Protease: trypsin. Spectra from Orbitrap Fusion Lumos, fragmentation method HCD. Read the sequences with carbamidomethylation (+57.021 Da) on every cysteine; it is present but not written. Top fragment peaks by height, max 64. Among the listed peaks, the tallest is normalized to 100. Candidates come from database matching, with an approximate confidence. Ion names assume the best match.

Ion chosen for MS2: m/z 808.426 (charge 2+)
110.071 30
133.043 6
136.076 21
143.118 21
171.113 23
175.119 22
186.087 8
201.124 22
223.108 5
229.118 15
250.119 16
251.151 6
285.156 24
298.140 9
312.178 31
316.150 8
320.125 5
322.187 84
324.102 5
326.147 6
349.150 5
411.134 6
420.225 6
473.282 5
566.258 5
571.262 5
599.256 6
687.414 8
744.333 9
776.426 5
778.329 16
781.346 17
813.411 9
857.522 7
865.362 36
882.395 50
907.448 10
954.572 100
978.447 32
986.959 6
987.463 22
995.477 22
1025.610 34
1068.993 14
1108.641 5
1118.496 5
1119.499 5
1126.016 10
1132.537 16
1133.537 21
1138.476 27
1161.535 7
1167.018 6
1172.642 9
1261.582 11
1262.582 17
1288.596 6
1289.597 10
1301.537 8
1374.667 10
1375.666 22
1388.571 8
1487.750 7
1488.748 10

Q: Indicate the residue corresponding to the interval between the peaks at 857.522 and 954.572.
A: With a residue mass of 97.053, proline (P) matches the gap of 97.050.

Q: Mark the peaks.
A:
y1 175.119
y4 473.282
y6 687.414
y8 857.522
y9 954.572
y10 1025.610
y11 1172.642
b2 229.118
y11-CH4SO 1108.641
a2 201.124
prec-CH4SO²⁺ 776.426
internal-TM(ox)A 320.125

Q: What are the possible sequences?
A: {"DLNTM(ox)APGLTIQAVR": "99%"}
Likely also present: VANYCSTHLLEHITTNEDFR, 3+, precursor 807.38. Ions: b2 171.113, b3 285.156, y2 322.187, y4 566.258, y6 781.346, y7 882.395, y8 995.477, y9 1132.537, y10 1261.582, b11 1288.596, y11 1374.667, y12 1487.750